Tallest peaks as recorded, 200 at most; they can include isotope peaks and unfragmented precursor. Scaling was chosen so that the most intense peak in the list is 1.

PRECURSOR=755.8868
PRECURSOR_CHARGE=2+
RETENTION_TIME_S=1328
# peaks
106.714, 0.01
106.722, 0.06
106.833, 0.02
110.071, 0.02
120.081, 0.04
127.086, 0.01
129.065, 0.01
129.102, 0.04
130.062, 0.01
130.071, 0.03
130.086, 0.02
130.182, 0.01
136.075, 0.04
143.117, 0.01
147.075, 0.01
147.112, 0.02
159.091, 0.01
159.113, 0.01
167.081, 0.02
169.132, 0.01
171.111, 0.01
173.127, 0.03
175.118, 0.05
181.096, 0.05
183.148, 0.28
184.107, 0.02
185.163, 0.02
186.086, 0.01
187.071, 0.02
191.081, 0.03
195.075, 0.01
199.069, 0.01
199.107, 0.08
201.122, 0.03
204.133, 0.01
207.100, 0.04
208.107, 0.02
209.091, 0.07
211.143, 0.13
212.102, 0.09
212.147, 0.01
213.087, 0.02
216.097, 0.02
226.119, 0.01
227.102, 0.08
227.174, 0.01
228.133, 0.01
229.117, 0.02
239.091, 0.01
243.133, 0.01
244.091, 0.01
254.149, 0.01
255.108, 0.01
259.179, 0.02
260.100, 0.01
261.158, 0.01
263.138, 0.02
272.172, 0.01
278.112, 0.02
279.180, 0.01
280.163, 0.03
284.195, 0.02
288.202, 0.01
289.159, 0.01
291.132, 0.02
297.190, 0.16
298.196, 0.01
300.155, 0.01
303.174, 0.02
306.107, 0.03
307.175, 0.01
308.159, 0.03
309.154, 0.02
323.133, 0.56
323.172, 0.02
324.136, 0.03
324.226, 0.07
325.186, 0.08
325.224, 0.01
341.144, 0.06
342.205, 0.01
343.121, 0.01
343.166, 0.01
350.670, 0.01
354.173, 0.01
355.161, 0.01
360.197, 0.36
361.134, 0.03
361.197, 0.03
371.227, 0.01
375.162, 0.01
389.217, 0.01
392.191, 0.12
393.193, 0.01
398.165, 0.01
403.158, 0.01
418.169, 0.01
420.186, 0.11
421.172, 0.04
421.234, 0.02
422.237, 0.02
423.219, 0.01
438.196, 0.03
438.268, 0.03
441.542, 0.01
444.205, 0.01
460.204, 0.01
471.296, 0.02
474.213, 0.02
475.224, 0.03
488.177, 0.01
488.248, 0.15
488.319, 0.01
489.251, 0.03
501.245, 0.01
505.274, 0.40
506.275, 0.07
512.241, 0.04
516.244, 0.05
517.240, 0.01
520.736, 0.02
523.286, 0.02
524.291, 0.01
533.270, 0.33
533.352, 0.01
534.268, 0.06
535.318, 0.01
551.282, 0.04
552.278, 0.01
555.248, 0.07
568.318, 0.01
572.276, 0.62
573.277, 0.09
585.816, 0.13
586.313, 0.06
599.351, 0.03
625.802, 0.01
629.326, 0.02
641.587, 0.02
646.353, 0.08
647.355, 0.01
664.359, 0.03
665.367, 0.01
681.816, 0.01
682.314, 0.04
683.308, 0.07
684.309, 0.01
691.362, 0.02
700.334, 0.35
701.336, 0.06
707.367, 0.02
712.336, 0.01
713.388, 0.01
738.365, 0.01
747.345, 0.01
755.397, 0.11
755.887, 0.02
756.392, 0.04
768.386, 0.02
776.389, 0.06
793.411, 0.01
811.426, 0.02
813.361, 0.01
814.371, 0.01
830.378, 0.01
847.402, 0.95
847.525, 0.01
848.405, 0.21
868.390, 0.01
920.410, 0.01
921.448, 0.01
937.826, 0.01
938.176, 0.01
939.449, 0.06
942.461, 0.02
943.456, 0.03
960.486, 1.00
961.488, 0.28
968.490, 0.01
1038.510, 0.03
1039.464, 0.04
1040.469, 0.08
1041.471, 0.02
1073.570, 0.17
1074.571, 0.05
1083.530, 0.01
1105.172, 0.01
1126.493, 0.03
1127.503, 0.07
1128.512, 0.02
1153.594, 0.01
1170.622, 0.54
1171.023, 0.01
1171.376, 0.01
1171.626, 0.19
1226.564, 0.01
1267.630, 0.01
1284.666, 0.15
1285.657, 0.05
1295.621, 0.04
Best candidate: EPNPILFQPN(deam)GGAR, 99%
Mods: deamidation on N10
Molecular formula: C67H103N19O21
Calculated monoisotopic mass: 1509.7576 Da
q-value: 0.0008
Protein's organism: Canis lupus
Observed mass: 1509.759 Da
Fragment matches: y1+ (175.118), y3+ (303.174), y4+ (360.197), y5+ (475.224), y6+ (572.276), y7+ (700.334), y7++ (350.670), y8+ (847.402), y9+ (960.486), y10+ (1073.570), y11+ (1170.622), y11++ (585.816), y12+ (1284.666), y13++ (691.362), b2+ (227.102), b3+ (341.144), b4+ (438.196), b5+ (551.282), b6+ (664.359), b7+ (811.426), y6-NH3+ (555.248), y7-NH3+ (683.308), y8-NH3+ (830.378), y9-NH3+ (943.456), y11-NH3+ (1153.594), y12-NH3+ (1267.630), b2-H2O+ (209.091), b3-H2O+ (323.133), b4-H2O+ (420.186), b4-NH3+ (421.172), b5-H2O+ (533.270), b6-H2O+ (646.353), a2+ (199.107), a5+ (523.286), p++ (755.887), int. GA (129.065), int. PI-CO (183.148), int. PN-CO (184.107), int. GGA (186.086), int. PI (211.143), int. PN (212.102), int. PN(deam) (213.087), int. QP (226.119), int. IL (227.174), int. LF (261.158), int. PNP (309.154), int. PIL (324.226), int. NPI (325.186), int. LFQ (389.217), int. QPN(deam)G (398.165), int. PNPI (422.237), int. NPIL (438.268), int. PILF (471.296), int. PNPIL (535.318), int. PILFQ (599.351), F immonium (120.081), int. PI iso1 (212.147), b3-H2O+ iso1 (324.136), y4+ iso1 (361.197), a5+ iso1 (524.291), b5-H2O+ iso1 (534.268), y6+ iso1 (573.277), y11++ iso1 (586.313), b6-H2O+ iso1 (647.355), b6+ iso1 (665.367), y7-NH3+ iso1 (684.309), y7+ iso1 (701.336), y8+ iso1 (848.405), y9+ iso1 (961.488), y10+ iso1 (1074.571), y11+ iso1 (1171.626)

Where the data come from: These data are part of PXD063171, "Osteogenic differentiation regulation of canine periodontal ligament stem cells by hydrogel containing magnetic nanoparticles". Sample: Canis lupus lupus. Sample details: material: periodontal ligament stem cells. Digest: trypsin. Instrument: Q Exactive.